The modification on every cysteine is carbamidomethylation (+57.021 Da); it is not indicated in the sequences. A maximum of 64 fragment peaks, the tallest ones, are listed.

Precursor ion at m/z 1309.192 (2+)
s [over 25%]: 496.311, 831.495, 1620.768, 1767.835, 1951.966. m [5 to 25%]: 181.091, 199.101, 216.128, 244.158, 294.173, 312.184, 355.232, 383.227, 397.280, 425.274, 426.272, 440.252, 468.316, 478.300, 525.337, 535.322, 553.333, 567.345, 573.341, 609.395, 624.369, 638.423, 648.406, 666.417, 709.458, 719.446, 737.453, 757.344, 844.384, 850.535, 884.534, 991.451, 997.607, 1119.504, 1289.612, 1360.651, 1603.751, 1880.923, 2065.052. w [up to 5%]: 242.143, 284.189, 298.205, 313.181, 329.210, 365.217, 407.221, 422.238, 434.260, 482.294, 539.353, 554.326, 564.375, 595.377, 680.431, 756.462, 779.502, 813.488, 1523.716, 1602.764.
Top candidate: GLAPTLIAIFPYAGLQFSCYSSLK 99%
Modified residues: only the fixed ones; Chemical formula: C124H189N27O33S; Monoisotopic mass: 2616.3662 Da; Explained intensity: 71%; Organism: Homo sapiens; Precursor neutral mass: 2616.369 Da
Identified fragments:
383.227	internal LAPT
422.238	b5-H2O
425.274	internal PTLI
426.272	internal PTLI iso1
434.260	y4
440.252	b5
496.311	internal PTLIA
525.337	a6
535.322	b6-H2O
553.333	b6
609.395	internal PTLIAI
638.423	a7
648.406	b7-H2O
666.417	b7
709.458	a8
719.446	b8-H2O
737.453	b8
757.344	y6
844.384	y7
850.535	b9
991.451	y8
997.607	b10
1119.504	y9
1289.612	y11
1360.651	y12
1523.716	y13
1602.764	y14-H2O
1603.751	y14-NH3
1620.768	y14
1767.835	y15
1880.923	y16
1951.966	y17
2065.052	y18

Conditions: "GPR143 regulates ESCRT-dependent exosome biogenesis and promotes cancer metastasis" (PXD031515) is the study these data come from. The sample is from Homo sapiens. Acquisition was done on Q Exactive.